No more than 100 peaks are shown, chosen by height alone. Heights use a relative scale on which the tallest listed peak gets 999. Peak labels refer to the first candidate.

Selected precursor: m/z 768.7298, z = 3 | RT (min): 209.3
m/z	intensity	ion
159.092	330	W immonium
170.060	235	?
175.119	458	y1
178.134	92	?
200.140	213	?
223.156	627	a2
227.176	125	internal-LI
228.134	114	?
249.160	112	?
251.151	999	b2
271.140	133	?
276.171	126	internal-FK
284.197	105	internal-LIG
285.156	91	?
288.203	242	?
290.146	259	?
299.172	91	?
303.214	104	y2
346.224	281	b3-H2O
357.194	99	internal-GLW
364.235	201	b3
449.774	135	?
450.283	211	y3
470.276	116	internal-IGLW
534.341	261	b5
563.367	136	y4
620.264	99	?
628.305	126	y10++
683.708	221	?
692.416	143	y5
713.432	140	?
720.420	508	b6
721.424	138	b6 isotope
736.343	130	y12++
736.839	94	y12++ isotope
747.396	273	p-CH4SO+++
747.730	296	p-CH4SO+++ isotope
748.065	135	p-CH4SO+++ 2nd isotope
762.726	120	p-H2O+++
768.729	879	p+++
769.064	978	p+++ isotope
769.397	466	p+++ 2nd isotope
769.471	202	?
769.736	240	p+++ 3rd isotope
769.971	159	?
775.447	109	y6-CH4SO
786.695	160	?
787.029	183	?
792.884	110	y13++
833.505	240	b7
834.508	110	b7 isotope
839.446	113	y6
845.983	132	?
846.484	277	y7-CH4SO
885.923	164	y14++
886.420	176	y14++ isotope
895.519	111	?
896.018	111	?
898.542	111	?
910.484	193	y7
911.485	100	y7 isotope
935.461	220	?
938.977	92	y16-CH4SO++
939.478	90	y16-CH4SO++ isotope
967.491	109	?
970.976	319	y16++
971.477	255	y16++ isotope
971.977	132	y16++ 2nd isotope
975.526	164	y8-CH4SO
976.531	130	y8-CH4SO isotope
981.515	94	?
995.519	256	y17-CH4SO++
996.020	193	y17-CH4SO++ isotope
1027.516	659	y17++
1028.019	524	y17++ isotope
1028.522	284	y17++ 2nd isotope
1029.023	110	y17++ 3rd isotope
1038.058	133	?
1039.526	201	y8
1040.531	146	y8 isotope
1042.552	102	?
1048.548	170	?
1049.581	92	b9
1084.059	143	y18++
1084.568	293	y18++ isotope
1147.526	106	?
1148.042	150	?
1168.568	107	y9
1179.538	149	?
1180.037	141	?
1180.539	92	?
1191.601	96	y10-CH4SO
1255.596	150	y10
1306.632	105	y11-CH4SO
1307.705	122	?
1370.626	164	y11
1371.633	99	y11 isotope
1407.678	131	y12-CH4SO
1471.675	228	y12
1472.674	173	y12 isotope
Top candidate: HLIGLWLTDSEEAM(ox)ELFKR, probability 0.99
Share of listed intensity explained: 76%; Cleavages seen: 17 of 18; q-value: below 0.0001; Stretches of unproven order: G4-L5

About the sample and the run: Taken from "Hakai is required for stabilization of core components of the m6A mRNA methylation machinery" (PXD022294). The biological material was derived from Drosophila melanogaster. Recorded for this sample: strain: S2R+; material: cells; genotype: control knockdown (lacZ dsRNA). For digestion, trypsin was used. Spectra were acquired by HCD fragmentation; the instrument was Q Exactive Plus.